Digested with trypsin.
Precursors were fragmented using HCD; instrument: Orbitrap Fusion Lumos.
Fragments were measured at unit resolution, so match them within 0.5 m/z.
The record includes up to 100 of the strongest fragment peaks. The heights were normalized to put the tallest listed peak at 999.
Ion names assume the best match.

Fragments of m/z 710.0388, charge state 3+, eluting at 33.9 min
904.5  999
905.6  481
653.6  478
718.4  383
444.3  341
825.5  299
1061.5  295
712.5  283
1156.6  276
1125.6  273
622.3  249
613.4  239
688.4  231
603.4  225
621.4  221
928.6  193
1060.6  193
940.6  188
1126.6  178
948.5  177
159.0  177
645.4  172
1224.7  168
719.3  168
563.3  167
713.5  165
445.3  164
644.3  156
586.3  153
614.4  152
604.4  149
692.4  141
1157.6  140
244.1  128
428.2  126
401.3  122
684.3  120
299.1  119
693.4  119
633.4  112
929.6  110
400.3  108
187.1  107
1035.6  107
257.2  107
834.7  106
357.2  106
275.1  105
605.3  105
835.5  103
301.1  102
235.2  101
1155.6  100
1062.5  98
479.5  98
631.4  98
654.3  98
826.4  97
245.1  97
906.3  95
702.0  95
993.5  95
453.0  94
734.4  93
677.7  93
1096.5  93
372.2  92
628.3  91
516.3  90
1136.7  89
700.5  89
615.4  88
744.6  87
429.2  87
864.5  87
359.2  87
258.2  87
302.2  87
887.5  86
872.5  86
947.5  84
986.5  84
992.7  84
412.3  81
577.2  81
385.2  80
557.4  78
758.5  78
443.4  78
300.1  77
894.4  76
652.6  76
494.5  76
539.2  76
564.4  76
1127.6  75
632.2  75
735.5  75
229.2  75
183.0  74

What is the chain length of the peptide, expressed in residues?
Length: 20 residues.

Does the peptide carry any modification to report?
No, nothing to report.

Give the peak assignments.
275.1 = y2 +QK | 445.3 = y4 +GL | 516.3 = y5 +A | 603.4 = y6 +S | 718.4 = y7 +D | 904.5 = y8 +W | 1060.6 = y10 +GV | 652.6 = y12^2+ +DQ | 758.5 = y14^2+ +VI | 613.4 = b6 | 712.5 = b7 +V | 825.5 = b8 +I | 940.6 = b9 +D | 1125.6 = b11 +QG | 563.3 = b11^2+ | 1224.7 = b12 +V | 257.2 = y2-H2O | 887.5 = y8-NH3 | 986.5 = y9-NH3 | 400.3 = a4 | 159.0 = imm(W) | 713.5 = b7 13C | 719.3 = y7 13C | 826.4 = b8 13C | 905.6 = y8 13C | 1126.6 = b11 13C

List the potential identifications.
KALDQGVIDQGVWDSAGLQK
Match probability: 0.99
Close rivals: none found